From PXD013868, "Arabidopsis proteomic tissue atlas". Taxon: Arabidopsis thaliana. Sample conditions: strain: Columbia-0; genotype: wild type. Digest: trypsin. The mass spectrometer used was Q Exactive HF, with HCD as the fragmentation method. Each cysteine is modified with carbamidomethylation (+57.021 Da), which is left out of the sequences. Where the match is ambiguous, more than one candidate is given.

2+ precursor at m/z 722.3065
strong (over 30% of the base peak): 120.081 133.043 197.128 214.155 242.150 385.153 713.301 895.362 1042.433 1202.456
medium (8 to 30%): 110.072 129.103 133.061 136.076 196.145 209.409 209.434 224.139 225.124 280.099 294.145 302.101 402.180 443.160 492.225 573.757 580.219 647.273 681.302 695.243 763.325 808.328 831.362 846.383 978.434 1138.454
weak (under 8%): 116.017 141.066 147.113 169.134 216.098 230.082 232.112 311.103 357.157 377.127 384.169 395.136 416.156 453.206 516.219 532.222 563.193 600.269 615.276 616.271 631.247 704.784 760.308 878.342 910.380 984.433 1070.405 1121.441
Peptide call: QLCFSLDHYM[Oxidation]N, probability 99%
Modifications: oxidation on M10
Elemental formula: C62H90N16O20S2
Theoretical neutral mass: 1442.5959 Da
Mass error: +1.8 ppm
Matched intensity: 76%
Bonds covered: 9 of 10
Precursor neutral mass: 1442.598 Da
Fragment matches:
133.061	y(1)
280.099	y(2)
443.160	y(3)
580.219	y(4)
695.243	y(5)
808.328	y(6)
895.362	y(7)
1042.433	y(8)
1202.456	y(9)
242.150	b(2)
402.180	b(3)
216.098	y(2)-CH4SO
516.219	y(4)-CH4SO
563.193	y(4)-NH3
631.247	y(5)-CH4SO
831.362	y(7)-CH4SO
878.342	y(7)-NH3
978.434	y(8)-CH4SO
224.139	b(2)-H2O
225.124	b(2)-NH3
384.169	b(3)-H2O
385.153	b(3)-NH3
532.222	b(4)-NH3
846.383	b(7)-H2O
984.433	b(8)-NH3
492.225	b(8)-H2O++
573.757	b(9)-H2O++
647.273	b(10)-H2O++
214.155	a(2)
713.301	prec-H2O++
377.127	int(CFS-H2O)
395.136	int(CFS)
416.156	int(DHY)
453.206	int(SLDH)
110.072	H immonium
120.081	F immonium
133.043	C(cam) immonium
136.076	Y immonium